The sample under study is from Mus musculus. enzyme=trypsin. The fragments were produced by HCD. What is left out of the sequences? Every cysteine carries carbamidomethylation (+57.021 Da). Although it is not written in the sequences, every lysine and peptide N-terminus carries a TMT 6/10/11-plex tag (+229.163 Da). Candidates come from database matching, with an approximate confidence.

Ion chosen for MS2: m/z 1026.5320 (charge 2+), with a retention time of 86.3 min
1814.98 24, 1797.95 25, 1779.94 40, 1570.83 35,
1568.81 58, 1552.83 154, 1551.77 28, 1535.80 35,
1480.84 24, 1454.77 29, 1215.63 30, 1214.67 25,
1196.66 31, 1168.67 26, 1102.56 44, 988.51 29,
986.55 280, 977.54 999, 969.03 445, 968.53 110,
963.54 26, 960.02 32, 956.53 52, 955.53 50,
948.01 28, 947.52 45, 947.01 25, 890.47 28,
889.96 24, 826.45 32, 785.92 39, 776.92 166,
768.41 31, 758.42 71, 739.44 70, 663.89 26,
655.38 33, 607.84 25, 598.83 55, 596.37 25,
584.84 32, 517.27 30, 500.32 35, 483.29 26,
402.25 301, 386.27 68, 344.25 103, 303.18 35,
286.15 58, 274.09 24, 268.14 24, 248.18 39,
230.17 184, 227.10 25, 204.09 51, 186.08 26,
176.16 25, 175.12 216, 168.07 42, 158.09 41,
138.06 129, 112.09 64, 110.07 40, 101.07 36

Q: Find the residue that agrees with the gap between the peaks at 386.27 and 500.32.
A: A gap of 114.05 fits asparagine (N), residue mass 114.04.

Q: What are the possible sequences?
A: RNLGS[+79.9663]INTELQDVQR
Certainty: secure

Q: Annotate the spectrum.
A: 175.12 y1 +R, 303.18 y2 +Q, 402.25 y3 +V, 517.27 y4 +D, 758.42 y6 +LQ, 988.51 y8 +TE, 1102.56 y9 +N, 1215.63 y10 +I, 386.27 b1 +R, 500.32 b2 +N, 1535.80 b11, 158.09 y1-17, 286.15 y2-17, 1454.77 y13-98, 1568.81 y14-98, 483.29 b2-17, 596.37 b3-17, 739.44 b5-98, 1196.66 b9-98, 598.83 b9-98(2+), 655.38 b10-98(2+), 1552.83 b12-98, 776.92 b12-98(2+), 826.45 b13-98(2+), 977.54 precursor-98(2+), 101.07 Imm-Q, 112.09 Imm-R-17, 230.17 cleaved tag

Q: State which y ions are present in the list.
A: y1, y2, y3, y4, y6, y8, y9 and y10.

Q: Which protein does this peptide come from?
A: Vesicle-trafficking protein SEC22b (Sec22b, O08547), residues 133 to 147.

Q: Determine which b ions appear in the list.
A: b1, b2 and b11.

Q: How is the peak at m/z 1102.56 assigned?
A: Assignment for m/z 1102.56: y9, i.e. the last 9 residues (NTELQDVQR), charge 1+.